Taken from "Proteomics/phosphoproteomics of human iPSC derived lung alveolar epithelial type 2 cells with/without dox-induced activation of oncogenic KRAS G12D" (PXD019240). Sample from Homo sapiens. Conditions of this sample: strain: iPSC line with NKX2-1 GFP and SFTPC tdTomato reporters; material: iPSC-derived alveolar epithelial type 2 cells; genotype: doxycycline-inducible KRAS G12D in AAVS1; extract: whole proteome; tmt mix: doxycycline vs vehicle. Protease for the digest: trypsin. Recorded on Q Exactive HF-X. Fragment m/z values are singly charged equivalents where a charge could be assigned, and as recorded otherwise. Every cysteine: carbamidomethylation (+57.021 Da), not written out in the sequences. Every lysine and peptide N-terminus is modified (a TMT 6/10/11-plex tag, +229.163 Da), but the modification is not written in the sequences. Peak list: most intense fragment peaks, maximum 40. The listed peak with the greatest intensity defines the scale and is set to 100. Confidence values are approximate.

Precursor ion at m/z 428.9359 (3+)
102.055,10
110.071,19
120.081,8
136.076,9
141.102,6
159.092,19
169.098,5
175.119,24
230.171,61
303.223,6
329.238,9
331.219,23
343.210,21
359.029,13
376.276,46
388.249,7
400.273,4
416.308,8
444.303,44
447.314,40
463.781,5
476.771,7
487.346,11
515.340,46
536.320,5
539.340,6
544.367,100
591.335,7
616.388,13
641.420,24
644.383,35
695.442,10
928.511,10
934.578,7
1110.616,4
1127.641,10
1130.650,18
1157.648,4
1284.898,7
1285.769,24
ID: TLAEPPAK (prob. 99%)
Modifications: only the fixed ones | Elemental formula: C53[13C]8H103N11[15N]2O16 | Mass error: +0.3 ppm | Protein match: Nucleolar protein 6 (NOL6, Q9H6R4)
Matched peaks: immonium E at 102.055, internal PA-CO at 141.102, internal PA at 169.098, whole tag at 230.171, a_1 at 303.223, b_1 at 331.219, y_1 at 376.276, a_2 at 416.308, b_2 at 444.303, y_2 at 447.314, a_3 at 487.346, b_3 at 515.340, y_3 at 544.367, a_4 at 616.388, y_4 at 641.420, b_4 at 644.383